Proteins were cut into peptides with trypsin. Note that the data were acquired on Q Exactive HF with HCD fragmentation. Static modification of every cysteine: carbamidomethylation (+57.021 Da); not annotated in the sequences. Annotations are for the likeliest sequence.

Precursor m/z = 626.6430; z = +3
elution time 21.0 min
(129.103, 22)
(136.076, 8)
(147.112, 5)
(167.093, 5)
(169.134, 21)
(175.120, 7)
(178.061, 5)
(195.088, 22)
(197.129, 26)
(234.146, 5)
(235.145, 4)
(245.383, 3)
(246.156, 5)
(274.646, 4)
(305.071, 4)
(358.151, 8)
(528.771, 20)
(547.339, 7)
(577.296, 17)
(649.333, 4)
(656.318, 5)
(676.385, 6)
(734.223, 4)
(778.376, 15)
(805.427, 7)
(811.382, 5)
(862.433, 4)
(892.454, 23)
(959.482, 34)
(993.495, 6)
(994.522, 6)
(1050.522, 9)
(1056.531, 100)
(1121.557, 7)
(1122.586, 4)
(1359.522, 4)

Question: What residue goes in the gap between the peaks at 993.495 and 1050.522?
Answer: Difference 57.027, in line with glycine (G) (residue mass 57.021).

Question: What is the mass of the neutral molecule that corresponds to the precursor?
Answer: 1876.907 Da, where the mass equals 3 times (m/z − 1.00728).

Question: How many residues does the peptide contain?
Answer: Peptide length = 17 residues.

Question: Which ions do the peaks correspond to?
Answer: 175.120 is y1 +R; 547.339 is y4 +MIK; 676.385 is y5 +E; 805.427 is y6 +E; 892.454 is y7 +S; 993.495 is y8 +T; 1050.522 is y9 +G; 1121.557 is y10 +A; 195.088 is b2 +GH; 358.151 is b3 +Y; 656.318 is b6 +LNA; 811.382 is b8-17; 167.093 is a2; 136.076 is Imm-Y

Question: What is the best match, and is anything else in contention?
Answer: GHYLNATAGTSEEMIKR 0.99

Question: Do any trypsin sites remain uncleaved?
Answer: 1 in total, after K16.

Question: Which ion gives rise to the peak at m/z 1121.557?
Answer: What appears at m/z 1121.557 is y10, namely the last 10 residues (AGTSEEMIKR), charge 1+.

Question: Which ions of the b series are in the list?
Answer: b2, b3 and b6.

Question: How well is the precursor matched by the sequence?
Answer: The mass error is -1.6 ppm, as the calculated m/z is 626.6440.